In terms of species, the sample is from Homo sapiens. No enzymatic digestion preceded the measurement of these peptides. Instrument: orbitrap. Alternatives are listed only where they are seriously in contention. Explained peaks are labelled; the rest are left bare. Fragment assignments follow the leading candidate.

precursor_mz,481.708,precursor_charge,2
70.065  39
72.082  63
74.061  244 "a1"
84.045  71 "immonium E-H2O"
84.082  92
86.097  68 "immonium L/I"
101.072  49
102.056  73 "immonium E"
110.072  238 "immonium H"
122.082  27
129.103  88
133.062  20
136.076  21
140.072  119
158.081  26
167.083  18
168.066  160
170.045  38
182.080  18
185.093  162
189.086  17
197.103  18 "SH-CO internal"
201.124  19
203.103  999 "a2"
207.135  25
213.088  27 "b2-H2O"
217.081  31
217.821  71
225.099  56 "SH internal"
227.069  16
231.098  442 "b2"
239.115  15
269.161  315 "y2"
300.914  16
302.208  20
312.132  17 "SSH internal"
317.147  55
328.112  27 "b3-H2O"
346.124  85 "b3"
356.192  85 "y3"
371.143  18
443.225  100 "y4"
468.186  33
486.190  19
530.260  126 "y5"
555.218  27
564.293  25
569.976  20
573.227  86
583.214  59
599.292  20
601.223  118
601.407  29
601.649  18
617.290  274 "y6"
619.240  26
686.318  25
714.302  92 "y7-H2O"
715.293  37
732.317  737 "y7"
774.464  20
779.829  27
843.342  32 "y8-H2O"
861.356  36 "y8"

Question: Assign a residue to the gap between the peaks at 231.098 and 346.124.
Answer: The distance between the peaks is 115.026, which fits the residue mass of aspartate (D), 115.027.

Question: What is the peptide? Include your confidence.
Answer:
1) TEDSSSSHI, probability 0.99

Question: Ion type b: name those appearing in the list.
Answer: b2 and b3.